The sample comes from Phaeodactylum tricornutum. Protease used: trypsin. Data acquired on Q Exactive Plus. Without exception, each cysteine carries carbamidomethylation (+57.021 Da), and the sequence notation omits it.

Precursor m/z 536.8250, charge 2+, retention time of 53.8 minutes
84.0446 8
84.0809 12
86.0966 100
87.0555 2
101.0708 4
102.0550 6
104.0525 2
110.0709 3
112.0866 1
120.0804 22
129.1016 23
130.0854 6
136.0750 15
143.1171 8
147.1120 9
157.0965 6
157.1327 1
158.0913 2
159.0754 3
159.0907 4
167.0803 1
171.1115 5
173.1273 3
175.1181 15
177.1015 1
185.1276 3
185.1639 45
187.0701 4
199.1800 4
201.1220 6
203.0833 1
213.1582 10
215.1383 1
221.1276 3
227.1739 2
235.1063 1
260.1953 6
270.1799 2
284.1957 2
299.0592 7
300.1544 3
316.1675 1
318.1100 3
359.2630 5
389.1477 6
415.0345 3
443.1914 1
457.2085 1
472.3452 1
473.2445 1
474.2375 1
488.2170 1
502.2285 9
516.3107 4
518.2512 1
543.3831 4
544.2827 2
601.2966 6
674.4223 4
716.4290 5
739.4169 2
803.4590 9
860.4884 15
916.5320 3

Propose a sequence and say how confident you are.
VLGEMALVIK (confident, 99%)

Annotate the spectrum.
84.0446 E-H2O immonium
84.0809 K-NH3 immonium
86.0966 L/I immonium
102.0550 E immonium
104.0525 M immonium
129.1016 y1-H2O
130.0854 y1-NH3
143.1171 LG-CO internal
147.1120 y1
157.1327 AL-CO internal
159.0754 GE-CO internal
171.1115 LG internal
185.1276 AL internal
185.1639 a2
187.0701 GE internal
203.0833 MA internal
213.1582 b2
260.1953 y2
270.1799 b3
284.1957 ALV internal
300.1544 LGE internal
316.1675 MAL internal
318.1100 GEM internal
359.2630 y3
389.1477 GEMA internal
472.3452 y4
543.3831 y5
601.2966 b6
674.4223 y6
803.4590 y7
860.4884 y8

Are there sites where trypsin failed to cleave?
Missed cleavages: none.

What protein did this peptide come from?
FAD-binding FR-type domain-containing protein (PTTT1_LOCUS34987, A0A8J9SAR5), residues 64 to 73.

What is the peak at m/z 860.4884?
Ion: y8. m/z: 860.4884. Corresponds to the last 8 residues (GEMALVIK), charge 1+.

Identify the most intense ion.
The ion L/I immonium gives the peak at m/z 86.0966; it corresponds to the immonium ion of leucine or isoleucine.